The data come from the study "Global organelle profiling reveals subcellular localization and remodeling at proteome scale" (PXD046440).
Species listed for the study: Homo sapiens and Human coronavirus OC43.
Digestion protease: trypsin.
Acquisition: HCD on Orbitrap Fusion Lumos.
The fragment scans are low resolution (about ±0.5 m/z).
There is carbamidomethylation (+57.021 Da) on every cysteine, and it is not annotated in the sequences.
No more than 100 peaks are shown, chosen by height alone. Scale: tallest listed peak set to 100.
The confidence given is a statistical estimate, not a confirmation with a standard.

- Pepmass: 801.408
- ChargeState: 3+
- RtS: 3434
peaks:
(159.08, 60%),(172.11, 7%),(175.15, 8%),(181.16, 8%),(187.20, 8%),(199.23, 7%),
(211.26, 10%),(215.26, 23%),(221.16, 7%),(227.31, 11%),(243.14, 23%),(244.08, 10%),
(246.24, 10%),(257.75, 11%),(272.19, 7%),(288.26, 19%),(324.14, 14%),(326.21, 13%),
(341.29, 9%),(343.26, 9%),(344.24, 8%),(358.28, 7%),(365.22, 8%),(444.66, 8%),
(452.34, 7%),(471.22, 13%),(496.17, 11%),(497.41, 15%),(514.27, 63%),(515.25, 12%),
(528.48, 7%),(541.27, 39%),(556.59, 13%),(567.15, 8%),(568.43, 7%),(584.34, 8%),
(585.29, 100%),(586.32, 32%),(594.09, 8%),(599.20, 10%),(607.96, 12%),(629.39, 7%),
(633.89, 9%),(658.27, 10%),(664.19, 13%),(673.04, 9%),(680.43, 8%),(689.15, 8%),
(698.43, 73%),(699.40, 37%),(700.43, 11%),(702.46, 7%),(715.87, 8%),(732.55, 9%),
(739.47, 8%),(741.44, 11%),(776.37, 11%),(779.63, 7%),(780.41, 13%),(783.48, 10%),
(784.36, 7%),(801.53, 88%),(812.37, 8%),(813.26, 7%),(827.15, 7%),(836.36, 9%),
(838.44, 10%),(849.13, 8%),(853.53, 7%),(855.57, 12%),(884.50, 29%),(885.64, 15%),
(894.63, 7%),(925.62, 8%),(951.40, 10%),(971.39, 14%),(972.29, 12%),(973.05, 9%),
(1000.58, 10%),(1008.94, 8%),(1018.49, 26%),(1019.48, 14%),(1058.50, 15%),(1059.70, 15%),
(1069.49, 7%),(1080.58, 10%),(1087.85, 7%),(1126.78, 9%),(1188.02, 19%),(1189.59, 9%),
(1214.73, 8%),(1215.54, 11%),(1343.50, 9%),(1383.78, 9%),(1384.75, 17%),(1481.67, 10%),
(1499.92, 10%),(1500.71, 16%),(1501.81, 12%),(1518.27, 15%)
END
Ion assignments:
- y1, 175.15
- y2, 288.26
- y4, 514.27
- y4++, 257.75
- y5, 585.29
- y6, 698.43
- y7, 884.50
- y8, 971.39
- y9, 1058.50
- y12, 1383.78
- b2, 243.14
- b7, 855.57
- b8, 1018.49
- b10, 1214.73
- b10++, 607.96
- b12++, 715.87
- y6-H2O, 680.43
- b3-H2O, 326.21
- b7-NH3, 838.44
- b8-H2O, 1000.58
- Imm-W, 159.08
- y4 13C, 515.25
- y5 13C, 586.32
- y6 13C, 699.40
- y7 13C, 885.64
- b8 13C, 1019.48
Best candidate: IETFLNHYPVESSWIAPELR isolated at M+1 - good, 85%
Explained intensity: 43%; Bonds covered: 12 of 19; From protein: ATP-dependent RNA helicase DHX30 (DHX30, Q7L2E3); Protein positions: 358-377